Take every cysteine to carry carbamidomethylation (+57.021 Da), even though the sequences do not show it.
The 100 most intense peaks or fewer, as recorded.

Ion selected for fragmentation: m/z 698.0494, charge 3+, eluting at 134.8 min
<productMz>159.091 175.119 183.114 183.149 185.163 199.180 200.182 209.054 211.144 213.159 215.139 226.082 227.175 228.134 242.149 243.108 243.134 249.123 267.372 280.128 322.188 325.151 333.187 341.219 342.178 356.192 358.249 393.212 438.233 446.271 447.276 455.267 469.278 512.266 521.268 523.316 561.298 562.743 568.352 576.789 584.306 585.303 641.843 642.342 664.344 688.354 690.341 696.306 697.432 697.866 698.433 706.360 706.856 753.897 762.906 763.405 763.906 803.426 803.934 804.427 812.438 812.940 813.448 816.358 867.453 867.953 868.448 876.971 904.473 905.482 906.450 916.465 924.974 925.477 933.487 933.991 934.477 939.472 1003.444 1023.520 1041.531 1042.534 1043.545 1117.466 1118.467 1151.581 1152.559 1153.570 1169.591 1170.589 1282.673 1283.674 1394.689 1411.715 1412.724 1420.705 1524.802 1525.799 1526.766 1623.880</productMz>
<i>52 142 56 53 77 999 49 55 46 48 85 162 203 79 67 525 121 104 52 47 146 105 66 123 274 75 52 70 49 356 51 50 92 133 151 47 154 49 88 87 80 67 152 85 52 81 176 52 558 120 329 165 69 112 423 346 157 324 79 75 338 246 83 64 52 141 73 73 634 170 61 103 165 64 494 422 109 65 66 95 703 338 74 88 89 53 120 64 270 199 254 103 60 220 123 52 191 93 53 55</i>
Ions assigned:
m/z 175.119: y1 +R
m/z 333.187: y3 +SA
m/z 446.271: y4 +L
m/z 561.298: y5 +D
m/z 690.341: y6 +E
m/z 803.426: y7 +L
m/z 904.473: y8 +T
m/z 1041.531: y9 +H
m/z 521.268: y9 2+
m/z 1169.591: y10 +Q
m/z 1282.673: y11 +L
m/z 641.843: y11 2+
m/z 1411.715: y12 +E
m/z 706.360: y12 2+
m/z 1524.802: y13 +L
m/z 762.906: y13 2+
m/z 1623.880: y14 +V
m/z 812.438: y14 2+
m/z 933.487: y16 2+ +NQ
m/z 227.175: b2 +LI
m/z 341.219: b3 +N
m/z 469.278: b4 +Q
m/z 393.212: y7-H2O 2+
m/z 1023.520: y9-H2O
m/z 512.266: y9-H2O 2+
m/z 1151.581: y10-H2O
m/z 1152.559: y10-NH3
m/z 576.789: y10-NH3 2+
m/z 1394.689: y12-NH3
m/z 753.897: y13-H2O 2+
m/z 867.953: y15-NH3 2+
m/z 924.974: y16-NH3 2+
m/z 199.180: a2
m/z 185.163: int(VL-CO)
m/z 213.159: int(VL)
m/z 215.139: int(TL)
m/z 228.134: int(IN)
m/z 242.149: int(LQ)
m/z 243.108: int(NQ)
m/z 243.134: int(LE)
m/z 342.178: int(NQV)
m/z 356.192: int(INQ)
m/z 200.182: a2 iso1
m/z 447.276: y4 iso1
m/z 642.342: y11 2+ iso1
m/z 706.856: y12 2+ iso1
m/z 763.405: y13 2+ iso1
m/z 763.906: y13 2+ iso2
m/z 804.427: y7 iso1
m/z 812.940: y14 2+ iso1
m/z 813.448: y14 2+ iso2
m/z 868.448: y15-NH3 2+ iso1
m/z 905.482: y8 iso1
m/z 925.477: y16-NH3 2+ iso1
m/z 933.991: y16 2+ iso1
m/z 1042.534: y9 iso1
m/z 1043.545: y9 iso2
m/z 1153.570: y10-NH3 iso1
m/z 1170.589: y10 iso1
m/z 1283.674: y11 iso1
m/z 1412.724: y12 iso1
m/z 1525.799: y13 iso1
Best match: LINQVLELQHTLEDLSAR
Posterior probability: 99%
Alternative assignments: none in contention
Modifications: none | Elemental formula: C91H154N26O30 | Precursor error: -2.9 ppm | Backbone bonds with an ion: 15 of 17 | From protein: Short coiled-coil protein (SCOC, Q9UIL1) | Position in protein: 100-117 | Species: Homo sapiens

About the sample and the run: Sample: Homo sapiens. Conditions of this sample: material: retinal pigment epithelium, organelle-enriched fraction; clinical group: early AMD (Minnesota Grading System stage 2). The proteins were cleaved with trypsin. The data come from Orbitrap Fusion Lumos.